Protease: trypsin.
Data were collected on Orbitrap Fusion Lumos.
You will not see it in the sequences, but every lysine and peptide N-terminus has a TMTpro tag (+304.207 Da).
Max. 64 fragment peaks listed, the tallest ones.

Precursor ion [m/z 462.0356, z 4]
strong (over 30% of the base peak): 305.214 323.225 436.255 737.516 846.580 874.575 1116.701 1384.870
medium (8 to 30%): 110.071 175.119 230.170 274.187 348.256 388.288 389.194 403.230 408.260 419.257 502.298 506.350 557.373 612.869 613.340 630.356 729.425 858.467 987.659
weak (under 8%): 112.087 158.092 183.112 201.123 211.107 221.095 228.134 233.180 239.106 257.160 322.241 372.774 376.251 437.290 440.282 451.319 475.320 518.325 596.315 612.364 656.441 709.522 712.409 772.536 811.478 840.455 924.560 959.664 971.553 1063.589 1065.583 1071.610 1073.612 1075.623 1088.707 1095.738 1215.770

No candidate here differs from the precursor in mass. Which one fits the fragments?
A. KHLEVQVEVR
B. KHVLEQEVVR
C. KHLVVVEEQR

A
Compare the matched b and y ions: 13 for A, 8 for B and 6 for C.

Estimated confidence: 99%
Assignments:
110.07  immonium H
112.09  immonium R-NH3
158.09  y1-NH3
175.12  y1
228.13  internal VQ
257.16  y2-NH3
274.19  y2
305.21  intact tag
403.23  y3
502.30  y4
630.36  y5
709.52  a1
729.43  y6
737.52  b1
840.46  y7-H2O
846.58  a2
858.47  y7
874.58  b2
959.66  a3
971.55  y8
987.66  b3
1088.71  a4
1116.70  b4
1215.77  b5